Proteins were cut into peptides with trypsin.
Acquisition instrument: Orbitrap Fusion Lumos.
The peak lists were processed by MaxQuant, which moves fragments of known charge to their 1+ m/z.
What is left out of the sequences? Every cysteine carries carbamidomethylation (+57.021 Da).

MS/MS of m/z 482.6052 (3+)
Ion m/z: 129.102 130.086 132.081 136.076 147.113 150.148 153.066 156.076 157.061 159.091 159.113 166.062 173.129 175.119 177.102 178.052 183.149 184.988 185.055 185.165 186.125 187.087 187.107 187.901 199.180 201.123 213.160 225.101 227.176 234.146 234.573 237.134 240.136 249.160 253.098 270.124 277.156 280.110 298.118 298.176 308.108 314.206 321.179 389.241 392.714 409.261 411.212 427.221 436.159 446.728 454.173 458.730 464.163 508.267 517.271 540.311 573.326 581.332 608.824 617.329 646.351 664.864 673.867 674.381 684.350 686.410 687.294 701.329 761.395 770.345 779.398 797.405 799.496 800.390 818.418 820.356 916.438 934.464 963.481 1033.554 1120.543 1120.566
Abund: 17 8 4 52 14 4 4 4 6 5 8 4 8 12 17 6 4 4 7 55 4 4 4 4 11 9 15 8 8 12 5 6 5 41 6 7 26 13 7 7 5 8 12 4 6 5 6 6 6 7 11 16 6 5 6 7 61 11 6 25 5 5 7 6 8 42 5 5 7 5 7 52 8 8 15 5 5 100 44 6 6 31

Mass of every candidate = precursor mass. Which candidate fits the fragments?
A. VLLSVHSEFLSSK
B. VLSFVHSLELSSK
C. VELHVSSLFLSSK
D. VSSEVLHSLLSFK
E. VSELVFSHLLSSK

A - VLLSVHSEFLSSK.

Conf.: confident
Marked peaks: 934.464: y8, 185.165: a2, 797.405: y7, 1120.566: y10, 617.329: y11++, 129.102: y1-H2O, 458.730: y8-H2O++, 213.160: b2, 147.113: y1, 234.146: y2, 321.179: y3, 581.332: y5, 130.086: y1-NH3, 314.206: internal LLS, 779.398: y7-H2O, 673.867: y12++, 517.271: y9++, 508.267: y9-H2O++, 664.864: y12-H2O++